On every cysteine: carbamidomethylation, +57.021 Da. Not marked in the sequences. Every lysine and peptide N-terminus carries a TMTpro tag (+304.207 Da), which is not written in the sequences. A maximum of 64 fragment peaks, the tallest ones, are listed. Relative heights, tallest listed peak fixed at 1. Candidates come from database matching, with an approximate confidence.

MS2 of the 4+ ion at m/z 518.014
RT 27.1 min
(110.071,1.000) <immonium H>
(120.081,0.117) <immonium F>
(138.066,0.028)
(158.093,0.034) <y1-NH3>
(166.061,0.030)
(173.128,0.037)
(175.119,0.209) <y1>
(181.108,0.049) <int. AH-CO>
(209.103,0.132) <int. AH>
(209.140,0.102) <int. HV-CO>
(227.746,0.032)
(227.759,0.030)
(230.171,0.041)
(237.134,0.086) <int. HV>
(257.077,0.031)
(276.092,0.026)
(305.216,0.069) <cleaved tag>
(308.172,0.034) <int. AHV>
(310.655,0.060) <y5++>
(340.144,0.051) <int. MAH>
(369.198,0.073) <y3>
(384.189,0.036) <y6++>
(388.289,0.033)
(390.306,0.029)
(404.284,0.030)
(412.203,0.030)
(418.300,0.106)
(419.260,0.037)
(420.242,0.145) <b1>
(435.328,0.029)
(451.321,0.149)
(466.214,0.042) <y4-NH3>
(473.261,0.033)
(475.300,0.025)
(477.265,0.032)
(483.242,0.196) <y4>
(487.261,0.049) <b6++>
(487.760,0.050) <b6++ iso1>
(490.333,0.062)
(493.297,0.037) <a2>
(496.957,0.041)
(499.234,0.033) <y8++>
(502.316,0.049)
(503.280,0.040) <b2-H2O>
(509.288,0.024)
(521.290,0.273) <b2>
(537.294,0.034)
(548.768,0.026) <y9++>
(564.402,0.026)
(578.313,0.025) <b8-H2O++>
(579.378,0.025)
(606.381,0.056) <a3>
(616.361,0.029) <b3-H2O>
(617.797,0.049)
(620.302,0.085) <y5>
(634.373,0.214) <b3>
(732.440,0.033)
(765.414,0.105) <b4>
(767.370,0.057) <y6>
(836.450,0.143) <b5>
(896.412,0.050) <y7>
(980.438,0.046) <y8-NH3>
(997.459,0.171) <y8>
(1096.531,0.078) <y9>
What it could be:
#1 DTIMAHVTEFHNGHR, 99%
Monoisotopic mass: 2068.0233 Da
Explained intensity: 78%
Bonds covered: 13 of 14
Organism: Homo sapiens
Order not fixed by the main ion series: G13-H14

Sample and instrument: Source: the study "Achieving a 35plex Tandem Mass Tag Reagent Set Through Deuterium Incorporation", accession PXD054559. The sample was taken from Homo sapiens. Experimental condition: material: cells. Protease for the digest: trypsin. Fragmentation type: HCD.